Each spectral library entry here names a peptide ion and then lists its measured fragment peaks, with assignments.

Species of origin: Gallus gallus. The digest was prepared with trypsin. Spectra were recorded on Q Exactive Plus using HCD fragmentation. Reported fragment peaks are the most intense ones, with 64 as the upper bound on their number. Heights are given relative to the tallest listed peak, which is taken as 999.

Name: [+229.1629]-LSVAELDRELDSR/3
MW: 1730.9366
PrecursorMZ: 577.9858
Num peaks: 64
102.055 70 imm(E)
110.072 143
112.087 36 imm(R-NH3)
120.081 95
136.075 88
158.092 55 y1-NH3
173.128 33
175.118 125 y1
197.128 145
200.139 47
201.123 35
215.138 45
225.123 123
230.170 440 cleaved tag
245.125 65 y2-NH3
248.180 152
262.150 999 y2
294.146 43
311.171 47
315.259 50 a1
339.166 372
343.253 78 b1
345.196 42
376.275 407
388.205 53 y6 2+
407.229 35
424.254 108
430.285 82 b2
447.312 40
452.252 34
473.328 148
487.307 61
489.358 39
502.260 40 y8 2+
504.333 394
514.259 71 int(ELDR)
518.257 63
529.358 70 b3
535.286 127
536.272 32
553.297 54
557.325 43 b8 2+
570.379 49
571.979 33 parent-H2O 3+
600.392 110 b4
603.401 220
605.346 40
607.851 32
621.844 32 b9 2+
683.462 49
686.904 33
695.342 32
699.906 50
704.449 334
726.899 33 b11-H2O 2+
729.434 115 b5
735.901 715 b11 2+
779.421 31 b12 2+
787.413 43
787.908 96
873.401 36 y7-NH3
957.538 55 b7
1128.543 32
1313.662 57
Confidence in the match: confident, 99%

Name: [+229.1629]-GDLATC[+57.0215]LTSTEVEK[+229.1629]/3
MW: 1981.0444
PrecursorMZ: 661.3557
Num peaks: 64
101.071 78
102.055 92 imm(E)
110.072 261
120.081 256
133.043 391 imm(C(cam))
136.075 109
153.065 79
158.092 99
171.075 169
175.118 392
183.112 114
188.159 87
230.170 999 cleaved tag
248.179 224
258.155 78
301.242 134
329.237 190
335.188 157
343.251 171
343.703 144
344.199 113
357.155 107
369.702 291
376.275 966 y1
401.207 107
402.216 194 b2
415.202 174
416.260 319
418.702 75
504.329 131
505.318 847 y2
515.300 308 b3
522.274 84
527.371 111
531.278 384
558.341 112 a4
562.343 92
586.338 514 b4
603.391 81
604.386 592 y3
643.368 92
652.857 152
669.369 209 b5-H2O
687.389 294 b5
688.374 108
691.392 89
692.384 101
733.419 198 y4
756.406 363
819.414 128 a6
834.465 184 y5
847.412 535 b6
885.475 103
905.478 140
906.490 269
921.491 161 y6
960.492 166 b7
986.547 88
993.507 227
1022.538 155 y7
1061.530 96 b8
1163.591 195
1164.622 274
1166.605 134
Confidence in the match: confident, 99%

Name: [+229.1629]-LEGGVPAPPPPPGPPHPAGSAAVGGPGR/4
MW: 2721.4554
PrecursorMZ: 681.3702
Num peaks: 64
110.072 159 imm(H)
136.076 115
141.103 83 int(PA-CO)
155.082 75 int(PG)
167.118 99 int(PP-CO)
169.097 119 int(PA)
175.118 71 y1
195.113 182 int(PP)
230.170 303 cleaved tag
248.181 99
315.258 55 a1
343.253 77 b1
376.276 162
389.202 47
443.236 107 y5
446.240 57 int(PPPPG)
472.294 67 b2
486.243 64 int(PGPPH)
498.766 104 y12 2+
505.277 46
519.264 65
542.301 80 y6
543.293 110 int(PPPPPG)
559.292 140 y19 3+
567.289 59 y13 2+
583.295 105 int(PPGPPH)
586.340 391 b4
591.642 121 y20 3+
613.343 75 y7
649.415 47
649.900 91
656.403 47
657.411 252 a5
664.349 129 y15 2+
684.390 121 y8
685.408 950 b5
692.850 62 y16 2+
693.366 45
741.382 397 y17 2+
767.393 45
777.400 61
780.901 68 y18-H2O 2+
782.457 150 b6
789.909 999 y18 2+
825.498 136 a7
828.436 197 y10
838.435 403 y19 2+
839.428 59
848.440 45
852.491 68
853.340 49
853.496 725 b7
874.453 53
886.957 137 y20 2+
899.463 141 y11
942.505 72
943.019 51
996.517 399 y12
1204.644 59
1231.636 44
1437.556 44
1481.745 118 y17
1578.796 65 y18
2745.101 51
Confidence in the match: confident, 99%

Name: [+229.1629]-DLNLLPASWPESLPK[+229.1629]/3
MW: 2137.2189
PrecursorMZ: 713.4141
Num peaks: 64
132.080 50
141.102 46 int(PA-CO)
159.091 451 imm(W)
169.096 90 int(PA)
170.059 23
199.107 92 int(PE-CO)
227.101 134 int(PE)
228.109 22
228.133 14 int(LN)
230.169 134 cleaved tag
237.167 29 y2 2+
238.117 154 int(PAS-H2O)
246.122 22 int(SW-CO)
256.128 93 int(PAS)
274.118 14 int(SW)
296.122 140 int(PES-H2O)
314.133 137 int(PES)
316.200 16
318.212 12
343.205 31
345.195 30 b1
358.159 26
376.274 93 y1
381.211 22
396.201 17
399.221 41
399.747 25
409.207 31
414.212 28
424.195 27
427.216 22 int(PESL)
441.265 17 y6-H2O 2+
450.272 50 y6 2+
458.279 41 b2
472.324 43
473.326 999 y2
474.391 13
572.321 238 b3
586.410 58 y3
611.343 22
657.408 104 a4
673.441 150 y4
684.402 20
685.281 16
685.405 511 b4
770.495 69 a5
780.478 15 b5-H2O
781.459 14 b5-NH3
784.468 22 y5-H2O
797.479 22
798.488 705 b5
802.486 59 y5
803.479 20
843.512 24
895.540 13 b6
898.523 12
899.534 304 y6
966.571 71 b7
1025.600 20
1035.596 130 b8-H2O
1053.613 87 b8
1211.679 16
1221.664 24
1239.677 20 b9
Confidence in the match: confident, 99%